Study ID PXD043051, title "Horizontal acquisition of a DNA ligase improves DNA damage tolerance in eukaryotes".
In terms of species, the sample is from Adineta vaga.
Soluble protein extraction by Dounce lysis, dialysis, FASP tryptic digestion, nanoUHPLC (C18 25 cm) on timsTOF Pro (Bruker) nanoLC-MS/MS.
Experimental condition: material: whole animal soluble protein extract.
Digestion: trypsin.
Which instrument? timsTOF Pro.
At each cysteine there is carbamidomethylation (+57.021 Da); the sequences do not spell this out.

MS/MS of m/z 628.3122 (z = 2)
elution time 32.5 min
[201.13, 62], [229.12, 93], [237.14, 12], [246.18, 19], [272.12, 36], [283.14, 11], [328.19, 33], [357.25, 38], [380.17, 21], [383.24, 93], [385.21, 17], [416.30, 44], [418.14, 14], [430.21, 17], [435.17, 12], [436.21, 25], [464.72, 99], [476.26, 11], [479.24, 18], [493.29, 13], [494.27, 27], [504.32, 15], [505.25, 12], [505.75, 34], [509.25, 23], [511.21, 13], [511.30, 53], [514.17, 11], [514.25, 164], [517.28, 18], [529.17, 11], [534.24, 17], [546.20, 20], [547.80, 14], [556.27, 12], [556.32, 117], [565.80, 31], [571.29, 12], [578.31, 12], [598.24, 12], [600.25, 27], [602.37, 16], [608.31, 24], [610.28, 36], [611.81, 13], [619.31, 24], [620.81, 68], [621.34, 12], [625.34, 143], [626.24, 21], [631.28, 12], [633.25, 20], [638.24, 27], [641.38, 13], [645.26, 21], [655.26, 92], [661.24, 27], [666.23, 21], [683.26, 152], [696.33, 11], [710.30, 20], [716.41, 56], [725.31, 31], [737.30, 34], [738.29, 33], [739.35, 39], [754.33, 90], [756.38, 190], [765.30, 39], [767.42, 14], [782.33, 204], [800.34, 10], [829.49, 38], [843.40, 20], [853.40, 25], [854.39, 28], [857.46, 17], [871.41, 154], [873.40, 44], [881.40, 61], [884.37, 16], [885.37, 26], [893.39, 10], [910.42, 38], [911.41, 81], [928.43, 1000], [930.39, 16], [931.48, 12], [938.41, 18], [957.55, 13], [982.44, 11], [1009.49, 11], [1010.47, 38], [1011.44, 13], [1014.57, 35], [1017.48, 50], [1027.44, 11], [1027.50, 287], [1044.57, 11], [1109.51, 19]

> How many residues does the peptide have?
Number of residues: 11.

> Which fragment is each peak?
a2 201.13, b2 229.12, internal HV 237.14, y2 246.18, internal VGD 272.12, b3 328.19, internal NQH 380.17, y3 383.24, b4 385.21, internal GDMN 418.14, y7++ 436.21, y8++ 464.72, internal NQHV 479.24, y4-H2O 493.29, y4-NH3 494.27, y9-H2O++ 505.25, y9-NH3++ 505.75, internal MNQH 511.21, y4 511.30, y9++ 514.25, y5-NH3 608.31, precursor-H2O++ 619.31, y5 625.34, b6 631.28, y6-NH3 739.35, y6 756.38, y7-H2O 853.40, y7-NH3 854.39, y7 871.41, y8-H2O 910.42, y8-NH3 911.41, y8 928.43, y9-H2O 1009.49, y9-NH3 1010.47, y9 1027.50, b10 1109.51

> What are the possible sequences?
DLVGDMNQHVK
ID confidence: 0.99

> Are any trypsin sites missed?
Count: 0.

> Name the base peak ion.
m/z 928.43 is due to y8, that is, the last 8 residues (GDMNQHVK), charge 1+.